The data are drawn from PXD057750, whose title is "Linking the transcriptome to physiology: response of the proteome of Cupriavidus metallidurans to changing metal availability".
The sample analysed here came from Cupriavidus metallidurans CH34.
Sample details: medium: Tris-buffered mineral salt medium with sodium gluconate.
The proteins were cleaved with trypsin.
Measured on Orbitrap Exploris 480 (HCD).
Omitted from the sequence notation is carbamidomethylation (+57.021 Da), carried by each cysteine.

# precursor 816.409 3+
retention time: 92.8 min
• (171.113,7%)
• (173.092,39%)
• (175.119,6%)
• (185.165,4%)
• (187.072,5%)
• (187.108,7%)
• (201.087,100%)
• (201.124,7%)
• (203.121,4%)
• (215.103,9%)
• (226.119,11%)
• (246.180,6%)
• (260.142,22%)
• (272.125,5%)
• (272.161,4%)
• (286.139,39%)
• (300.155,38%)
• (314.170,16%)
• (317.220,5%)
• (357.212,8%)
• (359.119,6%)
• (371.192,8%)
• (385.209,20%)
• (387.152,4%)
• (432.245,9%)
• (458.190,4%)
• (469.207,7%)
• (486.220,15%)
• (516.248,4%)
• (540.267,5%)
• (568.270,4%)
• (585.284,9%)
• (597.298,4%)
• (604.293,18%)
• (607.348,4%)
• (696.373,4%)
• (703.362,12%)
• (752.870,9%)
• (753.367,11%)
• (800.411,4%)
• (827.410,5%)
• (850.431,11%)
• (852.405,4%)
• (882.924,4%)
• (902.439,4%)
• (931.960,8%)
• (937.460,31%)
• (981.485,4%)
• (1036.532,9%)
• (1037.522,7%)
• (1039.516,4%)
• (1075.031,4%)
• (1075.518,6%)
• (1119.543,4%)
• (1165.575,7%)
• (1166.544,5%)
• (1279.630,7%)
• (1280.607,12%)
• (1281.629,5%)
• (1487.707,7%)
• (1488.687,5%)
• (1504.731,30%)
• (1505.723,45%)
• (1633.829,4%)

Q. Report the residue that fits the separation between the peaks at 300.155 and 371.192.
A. Gap 71.037: alanine (A), residue mass 71.037.

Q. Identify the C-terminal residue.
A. Lysine, written K.

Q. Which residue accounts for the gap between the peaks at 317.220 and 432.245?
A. A residue mass of 115.027, that of aspartate (D), matches the observed gap of 115.025.

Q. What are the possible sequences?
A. AEVADVVMKPQNEVSFVGDDAVK - high, 99%

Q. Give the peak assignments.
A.
171.113  int. VA
173.092  a2
187.072  int. AD
187.108  int. VS
201.087  b2
215.103  int. DV
226.119  int. PQ
246.180  y2
260.142  int. MK
272.125  int. VGD
272.161  a3
286.139  int. VAD
300.155  b3
314.170  int. DVV
317.220  y3
359.119  int. GDDA
371.192  b4
385.209  int. VADV
387.152  int. VGDD
432.245  y4
469.207  int. PQNE
486.220  b5
568.270  int. PQNEV
585.284  b6
604.293  y6
703.362  y7
752.870  y14^2
753.367  y14^2 iso1
850.431  y8
931.960  y17^2
937.460  y9
1036.532  y10
1165.575  y11
1279.630  y12
1487.707  y14-NH3
1504.731  y14
1505.723  y14 iso1

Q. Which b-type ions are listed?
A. b2, b3, b4, b5 and b6.

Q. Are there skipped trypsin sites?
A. Zero missed sites.

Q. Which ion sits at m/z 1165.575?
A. m/z 1165.575 is assigned as y11, that is, the last 11 residues (EVSFVGDDAVK), charge 1+.

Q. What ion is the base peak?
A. The ion b2 accounts for m/z 201.087: the first 2 residues (AE), charge 1+.